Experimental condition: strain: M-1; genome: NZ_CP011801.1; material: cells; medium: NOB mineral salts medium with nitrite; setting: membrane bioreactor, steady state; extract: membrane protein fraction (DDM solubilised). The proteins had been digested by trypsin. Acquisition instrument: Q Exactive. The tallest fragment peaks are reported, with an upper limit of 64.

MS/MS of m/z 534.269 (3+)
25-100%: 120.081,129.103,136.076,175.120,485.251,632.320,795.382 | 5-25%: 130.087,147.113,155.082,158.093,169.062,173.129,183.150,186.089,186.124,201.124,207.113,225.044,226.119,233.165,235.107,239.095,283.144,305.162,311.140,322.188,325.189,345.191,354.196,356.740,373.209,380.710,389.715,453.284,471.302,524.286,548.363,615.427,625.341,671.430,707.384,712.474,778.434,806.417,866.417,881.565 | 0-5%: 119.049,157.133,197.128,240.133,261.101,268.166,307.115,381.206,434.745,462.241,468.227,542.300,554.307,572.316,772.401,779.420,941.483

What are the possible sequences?
#1 ERKGTYAYFYFR: 99%

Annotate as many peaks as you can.
120.081: imm(F); 136.076: imm(Y); 158.093: y1-NH3; 175.120: y1; 186.124: int(KG); 207.113: int(YA-CO); 235.107: int(YA); 283.144: int(YF-CO); 305.162: y2-NH3; 311.140: int(YF); 322.188: y2; 468.227: y3-NH3; 485.251: y3; 554.307: b5-H2O; 572.316: b5; 632.320: y4; 795.382: y5; 806.417: b7; 866.417: y6

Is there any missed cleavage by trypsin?
2, after R2 and K3.

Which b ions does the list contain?
b5 and b7.

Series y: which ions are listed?
y1, y2, y3, y4, y5 and y6.